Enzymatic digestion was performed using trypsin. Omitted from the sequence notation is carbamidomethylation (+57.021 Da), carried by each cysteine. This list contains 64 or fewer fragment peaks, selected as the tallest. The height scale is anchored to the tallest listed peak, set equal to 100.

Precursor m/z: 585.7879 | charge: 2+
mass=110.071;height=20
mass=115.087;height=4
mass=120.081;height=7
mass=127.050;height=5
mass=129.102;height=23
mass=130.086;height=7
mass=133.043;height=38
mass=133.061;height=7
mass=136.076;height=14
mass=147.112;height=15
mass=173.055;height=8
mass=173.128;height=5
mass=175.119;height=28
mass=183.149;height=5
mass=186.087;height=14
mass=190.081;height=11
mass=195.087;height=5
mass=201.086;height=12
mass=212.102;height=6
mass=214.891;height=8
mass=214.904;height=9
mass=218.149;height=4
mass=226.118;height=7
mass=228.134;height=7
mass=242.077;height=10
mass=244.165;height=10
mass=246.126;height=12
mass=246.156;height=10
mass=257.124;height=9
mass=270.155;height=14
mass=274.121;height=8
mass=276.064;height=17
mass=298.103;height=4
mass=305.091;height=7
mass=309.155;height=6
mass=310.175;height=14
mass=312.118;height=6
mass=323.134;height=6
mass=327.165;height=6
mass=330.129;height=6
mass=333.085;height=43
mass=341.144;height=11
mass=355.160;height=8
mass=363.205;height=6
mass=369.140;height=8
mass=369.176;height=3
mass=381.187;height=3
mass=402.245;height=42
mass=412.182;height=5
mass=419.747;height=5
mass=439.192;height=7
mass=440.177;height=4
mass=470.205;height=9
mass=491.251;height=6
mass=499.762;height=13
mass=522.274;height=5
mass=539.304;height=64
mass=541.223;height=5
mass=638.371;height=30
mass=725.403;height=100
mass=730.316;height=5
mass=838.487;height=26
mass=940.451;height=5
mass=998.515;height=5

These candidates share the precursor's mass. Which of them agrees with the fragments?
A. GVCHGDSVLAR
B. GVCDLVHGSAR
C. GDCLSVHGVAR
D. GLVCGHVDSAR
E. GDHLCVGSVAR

Choice C, GDCLSVHGVAR.

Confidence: almost certain, 99%
Peaks accounted for:
110.071,Imm-H
133.043,Imm-C(cam)
173.055,b2
175.119,y1
195.087,int(HG)
228.134,int(GVA)
246.126,int(CL-CO)
246.156,y2
270.155,y5++
274.121,int(CL)
276.064,int(DC)
305.091,a3
333.085,b3
363.205,y7++
381.187,int(SVHG)
402.245,y4
419.747,y8++
491.251,y9-NH3++
499.762,y9++
522.274,y5-NH3
539.304,y5
638.371,y6
725.403,y7
838.487,y8
998.515,y9